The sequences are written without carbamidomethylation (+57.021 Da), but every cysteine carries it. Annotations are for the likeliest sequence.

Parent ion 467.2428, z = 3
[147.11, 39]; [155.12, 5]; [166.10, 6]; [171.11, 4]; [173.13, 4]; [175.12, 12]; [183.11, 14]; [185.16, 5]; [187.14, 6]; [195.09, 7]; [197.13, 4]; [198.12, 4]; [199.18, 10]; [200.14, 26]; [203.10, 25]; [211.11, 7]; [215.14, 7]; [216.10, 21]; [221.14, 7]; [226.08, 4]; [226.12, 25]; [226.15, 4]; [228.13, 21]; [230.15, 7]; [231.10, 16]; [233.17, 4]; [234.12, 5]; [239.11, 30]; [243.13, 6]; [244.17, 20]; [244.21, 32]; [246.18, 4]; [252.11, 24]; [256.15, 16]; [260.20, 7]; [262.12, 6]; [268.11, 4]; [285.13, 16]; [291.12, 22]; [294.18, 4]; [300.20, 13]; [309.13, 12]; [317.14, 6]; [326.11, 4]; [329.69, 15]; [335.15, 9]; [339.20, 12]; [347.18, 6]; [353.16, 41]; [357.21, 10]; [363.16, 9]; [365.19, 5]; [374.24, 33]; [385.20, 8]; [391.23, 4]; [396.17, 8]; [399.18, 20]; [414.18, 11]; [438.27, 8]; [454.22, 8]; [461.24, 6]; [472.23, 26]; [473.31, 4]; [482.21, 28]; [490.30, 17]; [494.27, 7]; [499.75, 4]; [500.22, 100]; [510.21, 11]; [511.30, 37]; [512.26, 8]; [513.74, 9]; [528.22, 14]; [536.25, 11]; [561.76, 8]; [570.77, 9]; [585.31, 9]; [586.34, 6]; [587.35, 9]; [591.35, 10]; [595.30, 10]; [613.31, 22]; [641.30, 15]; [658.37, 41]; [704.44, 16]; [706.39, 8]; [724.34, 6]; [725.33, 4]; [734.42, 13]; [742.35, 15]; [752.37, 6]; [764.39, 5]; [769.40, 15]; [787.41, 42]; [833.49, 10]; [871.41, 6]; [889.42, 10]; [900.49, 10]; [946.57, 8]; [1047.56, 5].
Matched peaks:
147.11 → y1
260.20 → y2
374.24 → y3
511.30 → y4
256.15 → y4^2+
658.37 → y5
329.69 → y5^2+
787.41 → y6
900.49 → y7
1047.56 → y8
239.11 → b2
353.16 → b3
500.22 → b4
613.31 → b5
742.35 → b6
889.42 → b7
513.74 → b8^2+
570.77 → b9^2+
357.21 → y3-17
494.27 → y4-17
769.40 → y6-18
385.20 → y6-18^2+
335.15 → b3-18
482.21 → b4-18
595.30 → b5-18
724.34 → b6-18
363.16 → b6-17^2+
871.41 → b7-18
561.76 → b9-18^2+
472.23 → a4
585.31 → a5
461.24 → p-18^3+
200.14 → int. NL-28
215.14 → int. LE-28
216.10 → int. TN
228.13 → int. NL
234.12 → int. NF-28
243.13 → int. LE
252.11 → int. HN
262.12 → int. NF
285.13 → int. FH
365.19 → int. HNL
396.17 → int. EFH-18
399.18 → int. FHN
414.18 → int. EFH
512.26 → int. FHNL
528.22 → int. EFHN
Likeliest peptide: HTNFLEFHNLK
Probability: 99%
Monoisotopic mass: 1398.7044 Da; Precursor mass error: +1.5 ppm; Matched intensity: 63%; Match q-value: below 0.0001; Protein's organism: Entamoeba histolytica; Measured neutral mass: 1398.707 Da; Stretches of unproven order: H1-T2

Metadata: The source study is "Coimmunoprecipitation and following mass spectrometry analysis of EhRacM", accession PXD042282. Sample from Entamoeba histolytica HM-1:IMSS. The sample: strain: HM-1:IMSS; material: trophozoites; genotype: HA-EhRacM overexpression; treatment: DSP crosslinking; medium: BIS medium; extract: anti-HA co-immunoprecipitation eluate. Protein cleavage by trypsin. Data acquired on Orbitrap Fusion Lumos.